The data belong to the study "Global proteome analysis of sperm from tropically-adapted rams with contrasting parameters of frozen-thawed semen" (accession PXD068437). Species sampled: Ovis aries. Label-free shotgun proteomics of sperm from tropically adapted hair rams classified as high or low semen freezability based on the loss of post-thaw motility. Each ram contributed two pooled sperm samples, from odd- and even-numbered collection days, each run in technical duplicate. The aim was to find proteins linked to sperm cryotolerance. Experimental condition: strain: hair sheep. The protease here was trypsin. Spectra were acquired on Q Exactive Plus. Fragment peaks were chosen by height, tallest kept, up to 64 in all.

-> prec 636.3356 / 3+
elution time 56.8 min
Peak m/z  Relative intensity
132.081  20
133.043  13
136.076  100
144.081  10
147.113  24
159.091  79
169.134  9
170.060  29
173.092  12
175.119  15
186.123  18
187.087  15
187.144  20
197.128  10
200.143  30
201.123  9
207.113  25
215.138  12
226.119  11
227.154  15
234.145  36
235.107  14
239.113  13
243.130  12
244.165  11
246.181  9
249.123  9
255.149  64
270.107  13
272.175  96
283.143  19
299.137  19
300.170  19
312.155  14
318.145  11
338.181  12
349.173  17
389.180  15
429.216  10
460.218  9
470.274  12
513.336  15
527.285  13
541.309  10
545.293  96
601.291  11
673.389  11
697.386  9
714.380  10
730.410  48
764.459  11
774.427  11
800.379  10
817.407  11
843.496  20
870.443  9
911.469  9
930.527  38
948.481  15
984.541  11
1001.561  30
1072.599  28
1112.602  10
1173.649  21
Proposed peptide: WLEASFTAASLGKPVDSK (prob. 0.99)
Error: +0.7 ppm | Share of listed intensity explained: 53% | Bond coverage: 13 of 17 | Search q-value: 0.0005 | Neutral mass: 1905.985 Da | Termini: one end was not made by the enzyme
Peak assignments:
147.113,y1
159.091,Imm-W
169.134,internal PV-CO
173.092,internal TA
186.123,internal GK
197.128,internal PV
201.123,internal SL
207.113,internal SF-CO
234.145,y2
235.107,internal SF
249.123,internal FT
272.175,a2
300.170,b2
312.155,internal PVD
349.173,y3
429.216,b3
527.285,y5-H2O
545.293,y5
673.389,y6
730.410,y7
843.496,y8
930.527,y9
984.541,y10-NH3
1001.561,y10
1072.599,y11
1173.649,y12